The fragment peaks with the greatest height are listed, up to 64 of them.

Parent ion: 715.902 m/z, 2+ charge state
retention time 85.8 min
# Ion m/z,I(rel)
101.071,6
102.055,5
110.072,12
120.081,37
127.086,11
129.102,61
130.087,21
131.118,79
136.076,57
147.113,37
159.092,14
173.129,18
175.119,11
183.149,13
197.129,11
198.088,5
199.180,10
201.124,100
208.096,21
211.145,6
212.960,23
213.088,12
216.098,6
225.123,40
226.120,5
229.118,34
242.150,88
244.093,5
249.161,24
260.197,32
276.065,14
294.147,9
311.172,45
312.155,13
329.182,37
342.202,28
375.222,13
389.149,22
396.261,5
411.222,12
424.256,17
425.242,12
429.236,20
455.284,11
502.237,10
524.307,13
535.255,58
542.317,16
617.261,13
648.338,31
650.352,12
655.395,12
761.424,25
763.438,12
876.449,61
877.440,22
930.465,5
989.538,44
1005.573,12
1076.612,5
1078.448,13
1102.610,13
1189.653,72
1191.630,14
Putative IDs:
  LQSLIDLIC[+57.0215]DIK - near certain, 99%
Molecular formula: C63H111N15O20S
Theoretical neutral mass: 1429.7851 Da
Share of listed intensity explained: 66%
Cleavages seen: 10 of 11
Measured neutral mass: 1429.789 Da
Order not fixed by the main ion series: L1-Q2
Peak annotations: 147.113 y1+; 260.197 y2+; 375.222 y3+; 535.255 y4+; 648.338 y5+; 761.424 y6+; 876.449 y7+; 989.538 y8+; 1102.610 y9+; 1189.653 y10+; 242.150 b2+; 329.182 b3+; 129.102 y1-H2O+; 130.087 y1-NH3+; 650.352 y11-H2O++; 225.123 b2-NH3+; 311.172 b3-H2O+; 312.155 b3-NH3+; 424.256 b4-H2O+; 425.242 b4-NH3+; 173.129 internal SL-CO; 198.088 internal QS-H2O; 201.124 internal SL; 216.098 internal QS; 229.118 internal ID; 276.065 internal C[+57.0215]D; 342.202 internal LID; 389.149 internal IC[+57.0215]D; 429.236 internal SLID; 455.284 internal LIDL; 502.237 internal DLIC[+57.0215]; 101.071 immonium Q

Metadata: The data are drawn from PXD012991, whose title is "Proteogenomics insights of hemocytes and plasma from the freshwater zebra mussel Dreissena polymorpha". The sample originates from Dreissena polymorpha. The peptides come from proteins digested with trypsin. Spectrometer: Q Exactive.